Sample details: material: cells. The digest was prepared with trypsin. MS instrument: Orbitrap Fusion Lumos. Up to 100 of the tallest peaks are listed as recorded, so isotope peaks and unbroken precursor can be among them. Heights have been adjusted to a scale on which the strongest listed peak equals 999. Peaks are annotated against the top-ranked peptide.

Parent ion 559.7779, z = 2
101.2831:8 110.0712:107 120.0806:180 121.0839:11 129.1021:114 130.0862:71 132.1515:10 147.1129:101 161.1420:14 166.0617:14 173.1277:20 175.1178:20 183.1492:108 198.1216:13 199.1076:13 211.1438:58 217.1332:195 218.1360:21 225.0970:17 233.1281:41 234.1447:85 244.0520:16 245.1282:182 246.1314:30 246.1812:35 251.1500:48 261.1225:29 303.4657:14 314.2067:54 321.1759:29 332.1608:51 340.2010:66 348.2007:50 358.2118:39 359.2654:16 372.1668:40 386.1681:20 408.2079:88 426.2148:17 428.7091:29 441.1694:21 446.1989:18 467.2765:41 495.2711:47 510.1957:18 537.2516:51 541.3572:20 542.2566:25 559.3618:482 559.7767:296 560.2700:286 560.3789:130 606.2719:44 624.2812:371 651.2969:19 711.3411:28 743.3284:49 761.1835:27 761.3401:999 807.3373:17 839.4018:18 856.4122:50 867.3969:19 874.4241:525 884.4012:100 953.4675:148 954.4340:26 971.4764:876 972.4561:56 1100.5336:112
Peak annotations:
| m/z | ion |
|---|---|
| 147.1129 | y1 +K |
| 234.1447 | y2 +S |
| 321.1759 | y3 +S |
| 408.2079 | y4 +S |
| 537.2516 | y5 +E |
| 624.2812 | y6 +S |
| 761.3401 | y7 +H |
| 874.4241 | y8 +L |
| 971.4764 | y9 +P |
| 245.1282 | b2 +FP |
| 358.2118 | b3 +L |
| 495.2711 | b4 +H |
| 711.3411 | b6 +SE |
| 129.1021 | y1-H2O |
| 130.0862 | y1-NH3 |
| 606.2719 | y6-H2O |
| 743.3284 | y7-H2O |
| 372.1668 | y7-H2O++ |
| 856.4122 | y8-H2O |
| 428.7091 | y8-H2O++ |
| 953.4675 | y9-H2O |
| 340.2010 | b3-H2O |
| 867.3969 | b8-H2O |
| 954.4340 | b9-H2O |
| 217.1332 | a2 |
| 467.2765 | a4 |
| 559.7767 | precursor++ |
| 183.1492 | internal PL-CO |
| 211.1438 | internal PL |
| 225.0970 | internal HS |
| 251.1500 | internal LH |
| 348.2007 | internal PLH |
| 441.1694 | internal HSES |
| 110.0712 | imm. H |
| 120.0806 | imm. F |
| 121.0839 | imm. F iso1 |
| 218.1360 | a2 iso1 |
| 246.1314 | b2 iso1 |
Call: FPLHSESSSK [confident, 99%]
Chemical formula: C49H75N13O17; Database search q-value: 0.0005